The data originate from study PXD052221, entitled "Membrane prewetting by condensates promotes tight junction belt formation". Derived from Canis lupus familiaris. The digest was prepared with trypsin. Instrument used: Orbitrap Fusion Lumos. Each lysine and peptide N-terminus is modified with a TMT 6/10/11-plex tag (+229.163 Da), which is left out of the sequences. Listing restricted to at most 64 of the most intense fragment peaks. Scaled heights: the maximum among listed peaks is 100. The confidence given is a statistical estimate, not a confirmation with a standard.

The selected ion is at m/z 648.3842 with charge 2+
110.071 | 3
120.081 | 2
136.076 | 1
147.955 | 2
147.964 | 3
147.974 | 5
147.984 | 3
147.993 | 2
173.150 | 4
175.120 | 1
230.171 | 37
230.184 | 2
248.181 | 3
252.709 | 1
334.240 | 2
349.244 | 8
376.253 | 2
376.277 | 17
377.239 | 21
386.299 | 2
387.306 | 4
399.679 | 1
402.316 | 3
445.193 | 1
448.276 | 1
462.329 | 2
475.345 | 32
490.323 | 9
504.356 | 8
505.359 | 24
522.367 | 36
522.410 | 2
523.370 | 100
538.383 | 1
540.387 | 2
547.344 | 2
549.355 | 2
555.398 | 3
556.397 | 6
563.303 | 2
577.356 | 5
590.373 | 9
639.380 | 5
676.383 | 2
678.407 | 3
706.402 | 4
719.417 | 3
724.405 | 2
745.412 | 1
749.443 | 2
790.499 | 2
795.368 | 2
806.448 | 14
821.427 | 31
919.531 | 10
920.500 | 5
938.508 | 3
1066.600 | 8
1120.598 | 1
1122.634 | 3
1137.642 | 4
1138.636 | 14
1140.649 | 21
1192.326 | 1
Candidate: FLSEDVK
Chance of being right: 0.99
Mods: only the fixed ones
Molecular formula: C54[13C]8H100N10[15N]2O17
Precursor error: -0.0 ppm
Share of listed intensity explained: 42%
Cleavages seen: 6 of 6
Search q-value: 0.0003
Observed mass: 1294.754 Da
Fragment matches: 376.277 [y1 +K], 475.345 [y2 +V], 590.373 [y3 +D], 719.417 [y4 +E], 806.448 [y5 +S], 919.531 [y6 +L], 377.239 [b1 +F], 490.323 [b2 +L], 577.356 [b3 +S], 706.402 [b4 +E], 821.427 [b5 +D], 920.500 [b6 +V], 349.244 [a1], 462.329 [a2], 678.407 [a4], 639.380 [precursor-H2O^2], 445.193 [internal LSED], 120.081 [F immonium], 230.171 [intact tag]